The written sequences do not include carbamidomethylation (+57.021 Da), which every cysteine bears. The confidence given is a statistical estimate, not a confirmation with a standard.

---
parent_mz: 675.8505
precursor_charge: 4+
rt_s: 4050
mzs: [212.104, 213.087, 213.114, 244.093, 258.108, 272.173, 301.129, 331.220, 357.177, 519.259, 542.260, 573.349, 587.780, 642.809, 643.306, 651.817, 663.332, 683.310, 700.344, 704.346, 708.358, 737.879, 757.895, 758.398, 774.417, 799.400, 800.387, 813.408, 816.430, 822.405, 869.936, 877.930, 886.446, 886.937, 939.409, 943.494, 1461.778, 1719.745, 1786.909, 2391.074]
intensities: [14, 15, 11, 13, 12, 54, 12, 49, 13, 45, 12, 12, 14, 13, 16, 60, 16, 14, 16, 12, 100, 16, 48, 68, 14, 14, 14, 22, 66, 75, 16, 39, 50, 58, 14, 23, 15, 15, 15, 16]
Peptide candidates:
1) NEKFPSLLQEVLQGYHHHPDRR 90%
PTMs: none
Chemical formula: C120H182N38O34
Calculated mass: 2699.3681 Da
Error: +1.8 ppm
Cleavages seen: 10 of 21
Protein: Transcription factor 20 (TCF20, Q9UGU0)
Position in protein: 746-767
Species: Homo sapiens
Precursor neutral mass: 2699.373 Da
Fragment annotation:
* 213.087 = int PD
* 244.093 = b(2)
* 258.108 = int QE
* 301.129 = int YH
* 331.220 = y(2)
* 357.177 = int QEV
* 519.259 = b(4)
* 587.780 = y(9)^2+
* 642.809 = y(10)-18^2+
* 643.306 = y(10)-17^2+
* 651.817 = y(10)^2+
* 663.332 = y(5)-17
* 708.358 = y(11)^2+
* 757.895 = y(12)^2+
* 758.398 = y(12)^2+ isotope
* 799.400 = b(7)-17
* 800.387 = y(6)-17
* 813.408 = y(13)-18^2+
* 816.430 = b(7)
* 822.405 = y(13)^2+
* 877.930 = y(14)-17^2+
* 886.446 = y(14)^2+

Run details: Derived from Homo sapiens. Experimental condition: material: cultured colon cancer cells; method: Q Exactive LC-MS/MS. The protein sample was treated with trypsin for digestion. Ion dissociation was performed by HCD.